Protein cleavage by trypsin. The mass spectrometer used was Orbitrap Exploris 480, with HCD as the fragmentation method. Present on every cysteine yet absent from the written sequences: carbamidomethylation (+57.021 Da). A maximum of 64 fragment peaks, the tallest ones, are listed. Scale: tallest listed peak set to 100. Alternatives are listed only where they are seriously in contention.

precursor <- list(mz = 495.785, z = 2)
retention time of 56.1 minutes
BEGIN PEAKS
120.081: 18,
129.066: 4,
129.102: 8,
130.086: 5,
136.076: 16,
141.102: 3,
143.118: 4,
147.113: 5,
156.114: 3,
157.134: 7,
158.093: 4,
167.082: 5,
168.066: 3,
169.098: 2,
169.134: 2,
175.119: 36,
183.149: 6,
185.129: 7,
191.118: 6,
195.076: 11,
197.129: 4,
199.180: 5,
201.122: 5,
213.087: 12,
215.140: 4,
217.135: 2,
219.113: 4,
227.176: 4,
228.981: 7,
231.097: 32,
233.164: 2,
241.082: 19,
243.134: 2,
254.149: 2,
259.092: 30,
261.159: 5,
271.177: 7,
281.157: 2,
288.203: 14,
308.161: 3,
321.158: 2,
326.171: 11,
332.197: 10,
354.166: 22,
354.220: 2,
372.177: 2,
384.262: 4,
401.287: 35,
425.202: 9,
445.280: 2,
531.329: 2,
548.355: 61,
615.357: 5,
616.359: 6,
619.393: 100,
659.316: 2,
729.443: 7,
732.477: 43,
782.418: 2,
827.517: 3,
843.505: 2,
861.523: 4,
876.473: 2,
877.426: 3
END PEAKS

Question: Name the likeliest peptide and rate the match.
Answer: EEIAFLIR [firm, 99%]

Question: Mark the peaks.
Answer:
120.081 → F immonium
157.134 → internal IA-28
158.093 → y1-17
175.119 → y1
185.129 → internal IA
191.118 → internal AF-28
199.180 → internal LI-28
215.140 → internal EI-28
219.113 → internal AF
227.176 → internal LI
231.097 → a2
233.164 → internal FL-28
241.082 → b2-18
243.134 → internal EI
259.092 → b2
261.159 → internal FL
271.177 → y2-17
288.203 → y2
332.197 → internal IAF
354.166 → b3-18
372.177 → b3
384.262 → y3-17
401.287 → y3
425.202 → b4-18
445.280 → internal IAFL
531.329 → y4-17
548.355 → y4
619.393 → y5
732.477 → y6
843.505 → y7-18
861.523 → y7